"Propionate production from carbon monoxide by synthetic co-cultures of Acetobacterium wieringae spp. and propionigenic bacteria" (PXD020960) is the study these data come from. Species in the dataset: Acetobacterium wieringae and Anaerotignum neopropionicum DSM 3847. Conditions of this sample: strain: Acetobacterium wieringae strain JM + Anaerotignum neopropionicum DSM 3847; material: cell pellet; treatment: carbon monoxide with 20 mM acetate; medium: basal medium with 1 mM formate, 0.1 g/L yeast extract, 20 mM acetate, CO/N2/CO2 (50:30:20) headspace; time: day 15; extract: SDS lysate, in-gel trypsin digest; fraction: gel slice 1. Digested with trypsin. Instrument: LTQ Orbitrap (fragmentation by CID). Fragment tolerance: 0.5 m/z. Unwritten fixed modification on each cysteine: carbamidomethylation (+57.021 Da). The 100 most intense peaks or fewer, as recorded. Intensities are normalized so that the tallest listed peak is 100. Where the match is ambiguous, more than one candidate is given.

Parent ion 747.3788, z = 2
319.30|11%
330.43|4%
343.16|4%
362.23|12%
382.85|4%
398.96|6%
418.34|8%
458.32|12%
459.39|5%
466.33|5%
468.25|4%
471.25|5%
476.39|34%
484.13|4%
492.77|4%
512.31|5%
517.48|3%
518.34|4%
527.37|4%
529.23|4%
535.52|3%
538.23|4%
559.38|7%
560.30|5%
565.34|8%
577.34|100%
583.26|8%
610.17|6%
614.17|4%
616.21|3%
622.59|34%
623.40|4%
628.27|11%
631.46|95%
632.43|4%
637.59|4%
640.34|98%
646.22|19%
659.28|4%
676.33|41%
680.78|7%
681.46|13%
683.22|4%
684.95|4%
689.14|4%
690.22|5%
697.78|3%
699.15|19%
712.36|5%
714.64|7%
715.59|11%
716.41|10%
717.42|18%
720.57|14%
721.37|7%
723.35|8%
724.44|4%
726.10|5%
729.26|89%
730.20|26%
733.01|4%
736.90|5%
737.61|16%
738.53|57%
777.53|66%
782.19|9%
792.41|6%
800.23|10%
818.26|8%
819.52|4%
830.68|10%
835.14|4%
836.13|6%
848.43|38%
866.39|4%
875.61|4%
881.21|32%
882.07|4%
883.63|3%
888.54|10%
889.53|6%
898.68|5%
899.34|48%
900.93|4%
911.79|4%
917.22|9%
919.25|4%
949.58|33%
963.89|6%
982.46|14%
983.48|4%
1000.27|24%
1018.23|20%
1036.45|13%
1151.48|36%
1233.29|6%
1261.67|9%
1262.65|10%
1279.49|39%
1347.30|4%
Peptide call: TIQDSTATVTNTNK (confidence 99%)
Modified residues: none
Formula: C60H104N18O26
Calculated monoisotopic mass: 1492.7369 Da
Organism: Anaerotignum neopropionicum
Observed mass: 1492.743 Da
Stretches of unproven order: T1-I2, T12-K14
Annotated peaks: 577.34 y5+; 640.34 y12++; 777.53 y7+; 738.53 p-H2O++; 899.34 b9-H2O+; 676.33 y6+; 1279.49 y12+; 848.43 y8+; 1151.48 y11+; 476.39 y4+; 949.58 y9+; 646.22 b6+; 717.42 b7+; 1036.45 y10+; 362.23 y3+; 458.32 b4+; 628.27 b6-H2O+; 1262.65 y12-NH3+; 800.23 b8-H2O+; 917.22 b9+; 1261.67 y12-H2O+; 818.26 b8+; 527.37 b5-H2O+; 343.16 b3+; 659.28 y6-NH3+